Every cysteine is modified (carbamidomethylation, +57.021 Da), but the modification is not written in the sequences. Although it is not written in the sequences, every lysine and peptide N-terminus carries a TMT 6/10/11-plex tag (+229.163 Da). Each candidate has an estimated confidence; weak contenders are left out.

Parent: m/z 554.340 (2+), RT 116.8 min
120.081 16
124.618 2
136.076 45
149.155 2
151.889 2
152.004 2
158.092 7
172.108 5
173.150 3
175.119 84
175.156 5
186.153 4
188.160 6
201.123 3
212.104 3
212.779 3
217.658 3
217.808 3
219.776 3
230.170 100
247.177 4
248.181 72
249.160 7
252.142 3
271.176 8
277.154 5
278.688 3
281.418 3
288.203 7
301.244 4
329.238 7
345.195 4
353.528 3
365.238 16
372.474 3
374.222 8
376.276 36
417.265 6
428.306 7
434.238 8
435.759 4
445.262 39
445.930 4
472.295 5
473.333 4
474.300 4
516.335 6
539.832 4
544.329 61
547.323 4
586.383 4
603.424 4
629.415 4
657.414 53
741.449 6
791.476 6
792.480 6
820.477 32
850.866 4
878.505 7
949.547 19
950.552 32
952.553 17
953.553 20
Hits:
* SGAVLYIR	99%
Bonds covered: 7 of 7; Species: Homo sapiens; Neutral mass: 1106.665 Da
Fragment ions:
120.081 16 "none"
124.618 2 "none"
136.076 45 "immonium Y"
149.155 2 "none"
151.889 2 "none"
152.004 2 "none"
158.092 7 "y1-NH3"
172.108 5 "none"
173.150 3 "none"
175.119 84 "y1"
175.156 5 "none"
186.153 4 "none"
188.160 6 "none"
201.123 3 "none"
212.104 3 "none"
212.779 3 "none"
217.658 3 "none"
217.808 3 "none"
219.776 3 "none"
230.170 100 "tag ion"
247.177 4 "none"
248.181 72 "none"
249.160 7 "LY-CO internal"
252.142 3 "none"
271.176 8 "y2-NH3"
277.154 5 "LY internal"
278.688 3 "none"
281.418 3 "none"
288.203 7 "y2"
301.244 4 "none"
329.238 7 "none"
345.195 4 "none"
353.528 3 "none"
365.238 16 "none"
372.474 3 "none"
374.222 8 "b2"
376.276 36 "none"
417.265 6 "a3"
428.306 7 "none"
434.238 8 "y3-NH3"
435.759 4 "none"
445.262 39 "b3"
445.930 4 "none"
472.295 5 "none"
473.333 4 "none"
474.300 4 "none"
516.335 6 "a4"
539.832 4 "none"
544.329 61 "b4"
547.323 4 "y4-NH3"
586.383 4 "none"
603.424 4 "none"
629.415 4 "a5"
657.414 53 "b5"
741.449 6 "none"
791.476 6 "y7"
792.480 6 "a6"
820.477 32 "b6"
850.866 4 "none"
878.505 7 "none"
949.547 19 "none"
950.552 32 "none"
952.553 17 "none"
953.553 20 "none"

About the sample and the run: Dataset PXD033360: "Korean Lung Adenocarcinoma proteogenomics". The analysed material came from Homo sapiens. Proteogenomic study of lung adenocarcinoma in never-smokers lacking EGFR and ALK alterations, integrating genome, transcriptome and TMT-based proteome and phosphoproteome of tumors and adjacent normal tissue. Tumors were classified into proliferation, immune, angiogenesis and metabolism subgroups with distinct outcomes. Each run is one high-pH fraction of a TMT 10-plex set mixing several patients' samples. The sample: material: lung tissue; clinical group: never-smoker lung adenocarcinoma without EGFR or ALK alteration; extract: tryptic peptides, high-pH reversed-phase fraction, global proteome; fraction: 6. The enzyme used for digestion was trypsin. Which instrument and fragmentation? Q Exactive and HCD.